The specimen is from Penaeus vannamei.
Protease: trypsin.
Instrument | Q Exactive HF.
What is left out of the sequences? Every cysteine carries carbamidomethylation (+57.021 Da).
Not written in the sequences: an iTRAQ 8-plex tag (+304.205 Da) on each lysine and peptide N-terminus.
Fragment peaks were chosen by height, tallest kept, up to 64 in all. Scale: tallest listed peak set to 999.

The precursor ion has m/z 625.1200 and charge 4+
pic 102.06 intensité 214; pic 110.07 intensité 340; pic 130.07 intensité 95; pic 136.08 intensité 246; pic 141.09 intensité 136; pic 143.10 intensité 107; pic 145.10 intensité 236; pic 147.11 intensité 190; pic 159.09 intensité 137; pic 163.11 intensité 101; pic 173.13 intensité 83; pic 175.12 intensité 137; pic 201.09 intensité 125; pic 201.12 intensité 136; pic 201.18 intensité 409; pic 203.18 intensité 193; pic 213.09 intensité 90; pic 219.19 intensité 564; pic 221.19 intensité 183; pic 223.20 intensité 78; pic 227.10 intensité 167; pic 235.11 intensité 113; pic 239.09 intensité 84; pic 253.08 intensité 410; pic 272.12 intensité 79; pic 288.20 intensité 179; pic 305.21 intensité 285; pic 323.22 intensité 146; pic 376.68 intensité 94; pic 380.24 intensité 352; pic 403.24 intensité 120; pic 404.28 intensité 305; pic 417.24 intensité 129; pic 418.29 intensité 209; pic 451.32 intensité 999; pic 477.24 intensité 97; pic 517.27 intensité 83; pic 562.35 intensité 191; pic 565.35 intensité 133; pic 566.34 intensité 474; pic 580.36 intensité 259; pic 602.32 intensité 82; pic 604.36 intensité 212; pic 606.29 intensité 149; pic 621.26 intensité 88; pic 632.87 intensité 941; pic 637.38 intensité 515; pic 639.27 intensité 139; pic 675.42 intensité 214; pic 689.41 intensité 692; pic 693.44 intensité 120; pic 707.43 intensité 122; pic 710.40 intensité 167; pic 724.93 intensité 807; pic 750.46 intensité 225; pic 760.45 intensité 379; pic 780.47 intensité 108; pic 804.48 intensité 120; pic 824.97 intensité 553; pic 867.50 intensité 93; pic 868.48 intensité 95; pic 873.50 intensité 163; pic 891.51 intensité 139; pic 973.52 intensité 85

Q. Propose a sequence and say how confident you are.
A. VRPPAPVADGIAAEVLADK [confident]

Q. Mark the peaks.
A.
- 102.06: imm. E
- 201.09: internal AE
- 272.12: internal AAE
- 404.28: b1
- 451.32: y1
- 566.34: y2
- 604.36: b9++
- 632.87: b10++
- 637.38: y3
- 689.41: b11++
- 724.93: b12++
- 750.46: y4
- 760.45: b13++
- 824.97: b14++

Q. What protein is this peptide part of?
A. Sec16 Sec23-binding domain-containing protein (C7M84_005464, A0A423THR9), residues 471 to 489.

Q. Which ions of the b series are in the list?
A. b1, b9, b10, b11, b12, b13 and b14.

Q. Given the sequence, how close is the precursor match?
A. Calc. m/z 625.1204, error -0.7 ppm.